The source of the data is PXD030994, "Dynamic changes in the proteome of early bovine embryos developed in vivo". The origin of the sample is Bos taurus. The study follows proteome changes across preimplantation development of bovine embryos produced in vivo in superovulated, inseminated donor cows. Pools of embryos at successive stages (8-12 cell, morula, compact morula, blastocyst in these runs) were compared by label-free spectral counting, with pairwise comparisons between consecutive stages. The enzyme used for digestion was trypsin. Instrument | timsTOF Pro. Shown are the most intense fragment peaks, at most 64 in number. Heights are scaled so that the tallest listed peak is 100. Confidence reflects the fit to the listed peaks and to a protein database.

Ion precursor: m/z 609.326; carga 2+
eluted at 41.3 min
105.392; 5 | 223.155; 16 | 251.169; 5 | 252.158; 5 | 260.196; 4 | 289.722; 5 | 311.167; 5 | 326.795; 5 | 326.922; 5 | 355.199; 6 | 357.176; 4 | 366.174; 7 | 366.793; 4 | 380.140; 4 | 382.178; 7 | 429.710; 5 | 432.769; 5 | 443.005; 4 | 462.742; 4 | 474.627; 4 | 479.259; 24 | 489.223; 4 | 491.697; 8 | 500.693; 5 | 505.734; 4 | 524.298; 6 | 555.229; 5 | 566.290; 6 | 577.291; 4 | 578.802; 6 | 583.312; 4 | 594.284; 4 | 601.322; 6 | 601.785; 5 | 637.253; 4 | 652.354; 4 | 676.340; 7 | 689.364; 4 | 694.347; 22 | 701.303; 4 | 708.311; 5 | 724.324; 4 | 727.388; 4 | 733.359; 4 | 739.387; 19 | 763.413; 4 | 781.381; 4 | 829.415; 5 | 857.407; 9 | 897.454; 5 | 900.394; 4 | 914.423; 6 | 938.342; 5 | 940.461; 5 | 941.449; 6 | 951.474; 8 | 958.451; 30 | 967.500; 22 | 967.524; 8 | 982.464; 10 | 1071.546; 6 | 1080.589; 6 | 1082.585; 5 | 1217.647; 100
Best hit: HLDISQYTIK
How sure: 99%
Also possible: -
PTMs: none | Monoisotopic mass: 1216.6452 Da | Intensity explained: 58% | Protein match: Prominin 2 (PROM2, E1BM92) | Neutral mass: 1216.637 Da
Explained peaks:
105.392; 5 = ? | 223.155; 16 = a2 | 251.169; 5 = ? | 252.158; 5 = ? | 260.196; 4 = y2 | 289.722; 5 = ? | 311.167; 5 = ? | 326.795; 5 = ? | 326.922; 5 = ? | 355.199; 6 = ? | 357.176; 4 = ? | 366.174; 7 = b3 | 366.793; 4 = ? | 380.140; 4 = ? | 382.178; 7 = ? | 429.710; 5 = ? | 432.769; 5 = ? | 443.005; 4 = ? | 462.742; 4 = ? | 474.627; 4 = ? | 479.259; 24 = b4 | 489.223; 4 = ? | 491.697; 8 = ? | 500.693; 5 = ? | 505.734; 4 = ? | 524.298; 6 = y4 | 555.229; 5 = ? | 566.290; 6 = b5 | 577.291; 4 = ? | 578.802; 6 = ? | 583.312; 4 = ? | 594.284; 4 = ? | 601.322; 6 = ? | 601.785; 5 = ? | 637.253; 4 = ? | 652.354; 4 = y5 | 676.340; 7 = b6-H2O | 689.364; 4 = ? | 694.347; 22 = b6 | 701.303; 4 = ? | 708.311; 5 = ? | 724.324; 4 = ? | 727.388; 4 = ? | 733.359; 4 = ? | 739.387; 19 = y6 | 763.413; 4 = ? | 781.381; 4 = ? | 829.415; 5 = a7 | 857.407; 9 = b7 | 897.454; 5 = ? | 900.394; 4 = ? | 914.423; 6 = ? | 938.342; 5 = ? | 940.461; 5 = b8-H2O | 941.449; 6 = b8-NH3 | 951.474; 8 = ? | 958.451; 30 = b8 | 967.500; 22 = y8 | 967.524; 8 = ? | 982.464; 10 = ? | 1071.546; 6 = b9 | 1080.589; 6 = y9 | 1082.585; 5 = ? | 1217.647; 100 = parent